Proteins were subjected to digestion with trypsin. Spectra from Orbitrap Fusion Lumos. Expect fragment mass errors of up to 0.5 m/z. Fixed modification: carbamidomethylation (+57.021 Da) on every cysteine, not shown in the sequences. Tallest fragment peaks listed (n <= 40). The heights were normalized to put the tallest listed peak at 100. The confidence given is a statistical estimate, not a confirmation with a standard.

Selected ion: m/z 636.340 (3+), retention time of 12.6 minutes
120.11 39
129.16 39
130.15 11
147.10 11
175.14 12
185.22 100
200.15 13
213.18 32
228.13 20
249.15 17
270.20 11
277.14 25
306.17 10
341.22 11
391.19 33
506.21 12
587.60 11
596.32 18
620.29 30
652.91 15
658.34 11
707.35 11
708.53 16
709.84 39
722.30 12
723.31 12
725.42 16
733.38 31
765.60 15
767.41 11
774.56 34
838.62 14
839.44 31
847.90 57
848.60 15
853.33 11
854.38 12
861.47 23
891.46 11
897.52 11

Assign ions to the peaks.
Imm-F	120.11
y1	175.14
a2	185.22
b2	213.18
y2	306.17
y4	506.21
y10++	596.32
y5	620.29
y11++	652.91
y12++	709.84
y6	733.38
y13++	774.56
y14++	847.90
y7	861.47
y15++	897.52

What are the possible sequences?
LVFENLNTDKLNSIMR, 0.99

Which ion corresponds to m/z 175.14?
m/z 175.14 corresponds to y1, i.e. the last residue (R), charge 1+.

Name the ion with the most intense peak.
The signal at m/z 185.22 corresponds to a2, namely the first 2 residues (LV), charge 1+, minus CO.